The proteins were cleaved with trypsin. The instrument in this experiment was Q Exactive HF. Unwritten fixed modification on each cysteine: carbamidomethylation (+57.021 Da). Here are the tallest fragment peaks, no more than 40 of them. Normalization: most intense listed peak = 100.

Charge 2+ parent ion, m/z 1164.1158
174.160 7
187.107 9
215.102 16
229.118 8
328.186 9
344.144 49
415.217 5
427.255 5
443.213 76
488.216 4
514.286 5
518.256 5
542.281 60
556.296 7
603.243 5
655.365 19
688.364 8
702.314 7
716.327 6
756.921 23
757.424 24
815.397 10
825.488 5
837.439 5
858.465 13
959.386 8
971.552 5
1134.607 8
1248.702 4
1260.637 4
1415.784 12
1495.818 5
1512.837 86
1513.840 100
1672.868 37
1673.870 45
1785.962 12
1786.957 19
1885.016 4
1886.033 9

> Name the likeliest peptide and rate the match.
1. DVEVVICPPALYLGLAVEQNK, 99%

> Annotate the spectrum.
a2: 187.11
b2: 215.10
internal VE: 229.12
internal VEV: 328.19
b3: 344.14
a4: 415.22
internal VEVV: 427.26
b4: 443.21
a5: 514.29
y4: 518.26
b5: 542.28
b6: 655.37
y6: 688.36
y14²⁺: 756.92
y14²⁺ 13C: 757.42
b7: 815.40
y8: 858.47
y9: 971.55
y10: 1134.61
y13: 1415.78
y14-NH3: 1495.82
y14: 1512.84
y14 13C: 1513.84
y15: 1672.87
y15 13C: 1673.87
y16: 1785.96
y16 13C: 1786.96
y17: 1885.02

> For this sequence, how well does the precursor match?
The m/z calculates to 1164.1194, so the error is -3.1 ppm.

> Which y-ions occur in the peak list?
y4, y6, y8, y9, y10, y13, y14, y15, y16 and y17.